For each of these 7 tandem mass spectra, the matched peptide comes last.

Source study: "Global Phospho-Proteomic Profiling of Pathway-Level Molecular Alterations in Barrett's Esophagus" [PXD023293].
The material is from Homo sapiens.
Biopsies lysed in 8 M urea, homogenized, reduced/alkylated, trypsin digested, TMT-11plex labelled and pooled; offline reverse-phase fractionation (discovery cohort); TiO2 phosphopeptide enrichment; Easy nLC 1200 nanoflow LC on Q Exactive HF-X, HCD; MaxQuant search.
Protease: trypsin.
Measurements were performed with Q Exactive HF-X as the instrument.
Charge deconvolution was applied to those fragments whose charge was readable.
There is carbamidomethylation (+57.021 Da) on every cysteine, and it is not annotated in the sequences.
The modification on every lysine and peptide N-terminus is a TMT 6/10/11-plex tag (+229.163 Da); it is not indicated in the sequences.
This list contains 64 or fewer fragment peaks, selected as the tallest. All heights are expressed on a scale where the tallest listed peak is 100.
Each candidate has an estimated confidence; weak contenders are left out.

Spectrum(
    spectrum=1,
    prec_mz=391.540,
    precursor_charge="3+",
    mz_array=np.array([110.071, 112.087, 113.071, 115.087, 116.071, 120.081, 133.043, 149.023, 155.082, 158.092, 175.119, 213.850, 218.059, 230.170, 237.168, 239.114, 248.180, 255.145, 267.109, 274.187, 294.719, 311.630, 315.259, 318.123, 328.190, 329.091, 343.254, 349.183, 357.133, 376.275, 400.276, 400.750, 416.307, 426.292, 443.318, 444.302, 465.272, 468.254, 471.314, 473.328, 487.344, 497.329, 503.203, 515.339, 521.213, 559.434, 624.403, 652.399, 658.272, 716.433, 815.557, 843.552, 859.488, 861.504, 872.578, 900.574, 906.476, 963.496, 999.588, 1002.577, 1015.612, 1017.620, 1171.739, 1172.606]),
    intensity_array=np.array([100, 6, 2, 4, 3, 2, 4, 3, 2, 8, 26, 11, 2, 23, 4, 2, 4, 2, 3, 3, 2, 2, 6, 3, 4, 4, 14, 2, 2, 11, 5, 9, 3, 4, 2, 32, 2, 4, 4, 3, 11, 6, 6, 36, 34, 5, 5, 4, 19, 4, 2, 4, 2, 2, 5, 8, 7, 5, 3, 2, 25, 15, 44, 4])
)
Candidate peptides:
#1 LTAHEGCR (prob. 95%)
Interpreted peaks: imm H 110.071; b(3) 515.339; y(4) 521.213; b(2) 444.302; y(1) 175.119; cleaved tag 230.170; y(5) 658.272; b(1) 343.254; a(3) 487.344; y(1)-NH3 158.092; y(4)-H2O 503.203; imm R-NH3 112.087; b(3)-H2O 497.329; a(1) 315.259; a(4) 624.403; b(4) 652.399; b(2)-H2O 426.292; precursor 1172.606; imm C(cam) 133.043; a(2) 416.307; y(2)-NH3 318.123; int. HE 267.109; int. GC 218.059; int. HE-CO 239.114

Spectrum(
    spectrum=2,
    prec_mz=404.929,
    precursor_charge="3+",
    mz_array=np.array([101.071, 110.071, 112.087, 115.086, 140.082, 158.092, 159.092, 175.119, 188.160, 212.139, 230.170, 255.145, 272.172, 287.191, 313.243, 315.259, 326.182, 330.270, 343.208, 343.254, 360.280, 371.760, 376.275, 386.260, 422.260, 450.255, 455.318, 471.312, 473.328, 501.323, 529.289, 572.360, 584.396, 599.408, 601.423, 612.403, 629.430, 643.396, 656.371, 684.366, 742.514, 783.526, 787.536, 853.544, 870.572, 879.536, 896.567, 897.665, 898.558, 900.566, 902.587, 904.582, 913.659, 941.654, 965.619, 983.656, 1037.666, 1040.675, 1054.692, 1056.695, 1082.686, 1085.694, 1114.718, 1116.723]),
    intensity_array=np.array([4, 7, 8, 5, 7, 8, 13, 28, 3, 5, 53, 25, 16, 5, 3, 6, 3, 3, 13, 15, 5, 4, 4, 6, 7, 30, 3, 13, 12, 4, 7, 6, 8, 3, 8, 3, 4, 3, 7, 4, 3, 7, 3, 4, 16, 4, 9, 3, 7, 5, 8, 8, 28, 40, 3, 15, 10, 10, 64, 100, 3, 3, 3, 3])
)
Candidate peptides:
#1 LGTAAPPK (prob. 90%)
Interpreted peaks: cleaved tag 230.170; b(1) 343.254; y(2) 473.328; b(4) 572.360; a(1) 315.259; b(3) 501.323; y(1) 376.275; y(2)-H2O 455.318; b(5) 643.396

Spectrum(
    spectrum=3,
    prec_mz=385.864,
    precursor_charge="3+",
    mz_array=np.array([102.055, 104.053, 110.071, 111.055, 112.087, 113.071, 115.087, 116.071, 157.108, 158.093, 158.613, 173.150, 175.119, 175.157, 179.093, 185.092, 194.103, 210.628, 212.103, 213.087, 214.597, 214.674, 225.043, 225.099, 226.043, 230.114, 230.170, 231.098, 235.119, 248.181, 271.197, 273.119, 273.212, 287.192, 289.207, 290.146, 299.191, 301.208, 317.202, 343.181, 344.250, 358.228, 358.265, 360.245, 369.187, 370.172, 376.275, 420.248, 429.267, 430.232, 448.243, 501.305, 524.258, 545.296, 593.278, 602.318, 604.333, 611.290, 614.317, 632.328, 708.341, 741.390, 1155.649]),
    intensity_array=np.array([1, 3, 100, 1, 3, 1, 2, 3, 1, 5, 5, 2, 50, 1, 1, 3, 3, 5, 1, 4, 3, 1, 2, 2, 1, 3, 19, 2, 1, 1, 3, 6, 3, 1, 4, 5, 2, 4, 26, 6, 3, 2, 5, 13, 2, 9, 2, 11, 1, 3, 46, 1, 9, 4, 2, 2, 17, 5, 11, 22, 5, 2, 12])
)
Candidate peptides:
#1 SMPSHPDR (prob. 99%)
Interpreted peaks: imm H 110.071; y(1) 175.119; b(2) 448.243; b(1) 317.202; b(4) 632.328; cleaved tag 230.170; a(4) 604.333; a(2) 420.248; b(4)-H2O 614.317; y(3)-NH3 370.172; y(4) 524.258; y(2)-NH3 273.119; y(2) 290.146; y(1)-NH3 158.093; y(5) 611.290; y(6) 708.341; b(3) 545.296; int. PD 213.087; a(1) 289.207; y(3) 2+ 194.103; imm R-NH3 112.087; imm M 104.053; b(2)-H2O 430.232; int. PS 185.092; y(5)-H2O 593.278; y(3)-H2O 369.187; int. SH 225.099; y(1)-H2O 157.108; int. HP 235.119

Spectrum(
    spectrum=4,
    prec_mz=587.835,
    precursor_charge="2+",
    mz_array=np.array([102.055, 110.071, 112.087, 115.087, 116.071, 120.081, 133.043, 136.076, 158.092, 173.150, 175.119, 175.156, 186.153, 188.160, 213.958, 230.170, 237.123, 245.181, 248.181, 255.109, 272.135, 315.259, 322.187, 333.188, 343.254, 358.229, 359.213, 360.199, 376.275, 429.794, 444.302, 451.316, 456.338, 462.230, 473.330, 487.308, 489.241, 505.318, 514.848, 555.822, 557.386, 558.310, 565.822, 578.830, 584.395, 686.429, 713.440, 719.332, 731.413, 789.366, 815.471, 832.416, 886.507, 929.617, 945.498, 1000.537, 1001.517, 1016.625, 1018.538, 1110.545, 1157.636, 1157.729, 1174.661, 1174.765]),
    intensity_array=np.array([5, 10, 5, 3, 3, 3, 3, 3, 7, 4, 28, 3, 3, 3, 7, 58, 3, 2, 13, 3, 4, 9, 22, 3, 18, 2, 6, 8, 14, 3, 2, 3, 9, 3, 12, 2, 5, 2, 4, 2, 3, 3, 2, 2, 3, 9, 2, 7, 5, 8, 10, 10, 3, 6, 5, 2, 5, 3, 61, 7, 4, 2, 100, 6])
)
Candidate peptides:
#1 LITEEANR (prob. 99%)
Interpreted peaks: precursor 1174.661; cleaved tag 230.170; y(1) 175.119; b(1) 343.254; b(5) 815.471; y(7) 832.416; a(1) 315.259; b(2) 456.338; b(4) 686.429; y(3) 360.199; y(1)-NH3 158.092; y(6) 719.332; imm R-NH3 112.087; y(4) 489.241; imm E 102.055; y(2)-NH3 272.135; b(3) 557.386; b(6) 886.507; precursor-H2O 2+ 578.830

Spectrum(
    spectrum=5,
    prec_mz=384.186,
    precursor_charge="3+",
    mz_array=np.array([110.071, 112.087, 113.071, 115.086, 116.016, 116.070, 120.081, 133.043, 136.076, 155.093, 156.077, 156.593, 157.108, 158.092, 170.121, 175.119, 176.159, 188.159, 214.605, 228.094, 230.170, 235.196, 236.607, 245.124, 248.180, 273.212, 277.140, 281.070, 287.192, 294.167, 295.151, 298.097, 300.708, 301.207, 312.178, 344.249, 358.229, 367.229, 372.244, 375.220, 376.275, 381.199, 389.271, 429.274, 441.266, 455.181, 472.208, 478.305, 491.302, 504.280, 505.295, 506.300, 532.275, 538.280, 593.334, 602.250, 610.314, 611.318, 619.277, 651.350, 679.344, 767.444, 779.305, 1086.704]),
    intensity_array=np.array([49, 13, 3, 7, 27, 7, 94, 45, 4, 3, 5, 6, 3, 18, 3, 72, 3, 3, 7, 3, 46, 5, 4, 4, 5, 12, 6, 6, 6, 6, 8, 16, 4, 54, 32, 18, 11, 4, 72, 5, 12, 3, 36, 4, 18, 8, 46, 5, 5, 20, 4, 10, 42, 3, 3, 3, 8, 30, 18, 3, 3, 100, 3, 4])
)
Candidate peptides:
#1 AACFCHR (prob. 98%)
Interpreted peaks: imm F 120.081; b(2) 372.244; y(1) 175.119; b(1) 301.207; imm H 110.071; cleaved tag 230.170; y(3) 472.208; imm C(cam) 133.043; b(3) 532.275; y(2) 312.178; a(3) 504.280; y(1)-NH3 158.092; y(4) 619.277; a(2) 344.249; int. CH 298.097; imm R-NH3 112.087; a(1) 273.212; y(3)-NH3 455.181; y(2)-NH3 295.151; y(2)-H2O 294.167; y(2) 2+ 156.593; y(3) 2+ 236.607; a(4) 651.350; b(4) 679.344; y(1)-H2O 157.108; y(5) 779.305; y(4)-NH3 602.250; y(3)-NH3 2+ 228.094

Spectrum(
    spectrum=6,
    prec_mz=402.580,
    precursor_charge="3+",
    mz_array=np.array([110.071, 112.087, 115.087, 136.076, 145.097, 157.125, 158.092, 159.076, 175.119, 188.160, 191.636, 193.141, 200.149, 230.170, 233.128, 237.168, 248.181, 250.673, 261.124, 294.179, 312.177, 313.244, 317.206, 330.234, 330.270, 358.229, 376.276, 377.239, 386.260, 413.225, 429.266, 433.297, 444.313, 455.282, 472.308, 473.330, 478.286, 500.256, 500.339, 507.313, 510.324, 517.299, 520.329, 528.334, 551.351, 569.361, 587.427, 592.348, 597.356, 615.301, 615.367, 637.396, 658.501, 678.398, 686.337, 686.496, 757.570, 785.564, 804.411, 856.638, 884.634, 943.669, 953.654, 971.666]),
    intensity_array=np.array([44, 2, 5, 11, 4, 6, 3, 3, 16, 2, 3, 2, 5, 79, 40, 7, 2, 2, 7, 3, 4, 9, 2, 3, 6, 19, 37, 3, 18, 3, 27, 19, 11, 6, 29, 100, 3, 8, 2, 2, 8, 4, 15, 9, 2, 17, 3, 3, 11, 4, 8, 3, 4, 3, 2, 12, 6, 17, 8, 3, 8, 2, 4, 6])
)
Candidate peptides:
#1 QAVSASGK (prob. 99%)
Interpreted peaks: cleaved tag 230.170; y(1) 376.276; b(2) 429.266; b(1) 358.229; y(2) 433.297; y(3) 520.329; b(4)-H2O 597.356; b(3) 528.334; b(3)-H2O 510.324; b(4) 615.367; y(5) 678.398; a(1) 330.234; a(3) 500.339

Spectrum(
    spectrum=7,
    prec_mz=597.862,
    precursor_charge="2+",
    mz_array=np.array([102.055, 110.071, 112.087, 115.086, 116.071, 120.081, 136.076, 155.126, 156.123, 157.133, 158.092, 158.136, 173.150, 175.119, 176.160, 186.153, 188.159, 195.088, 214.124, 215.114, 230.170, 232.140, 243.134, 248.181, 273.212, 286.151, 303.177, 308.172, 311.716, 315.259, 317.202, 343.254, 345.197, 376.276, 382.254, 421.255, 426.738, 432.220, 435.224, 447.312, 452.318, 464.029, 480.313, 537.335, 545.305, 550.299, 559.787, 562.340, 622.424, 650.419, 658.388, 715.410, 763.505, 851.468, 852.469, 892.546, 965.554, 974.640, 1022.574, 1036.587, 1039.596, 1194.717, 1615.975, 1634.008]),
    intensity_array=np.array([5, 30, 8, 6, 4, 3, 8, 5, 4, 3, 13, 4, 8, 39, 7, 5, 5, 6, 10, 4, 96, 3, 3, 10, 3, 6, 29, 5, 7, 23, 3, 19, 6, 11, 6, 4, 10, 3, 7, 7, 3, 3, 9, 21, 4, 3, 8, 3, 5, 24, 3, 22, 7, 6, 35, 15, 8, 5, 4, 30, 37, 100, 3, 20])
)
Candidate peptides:
#1 IHGLLEAGR (prob. 99%)
Interpreted peaks: precursor 1194.717; cleaved tag 230.170; y(1) 175.119; y(8) 852.469; imm H 110.071; y(3) 303.177; b(4) 650.419; a(1) 315.259; y(7) 715.410; b(3) 537.335; b(1) 343.254; b(6) 892.546; y(1)-NH3 158.092; y(8) 2+ 426.738; b(2) 480.313; imm R-NH3 112.087; b(5) 763.505; int. HG 195.088; b(5) 2+ 382.254; y(3)-NH3 286.151; imm E 102.055; int. HGL 308.172; a(4) 622.424; y(2)-NH3 215.114; y(5) 545.305; int. HGLL 421.255; y(4) 432.220; y(2) 232.140; y(6) 658.388; int. LE 243.134; a(2) 452.318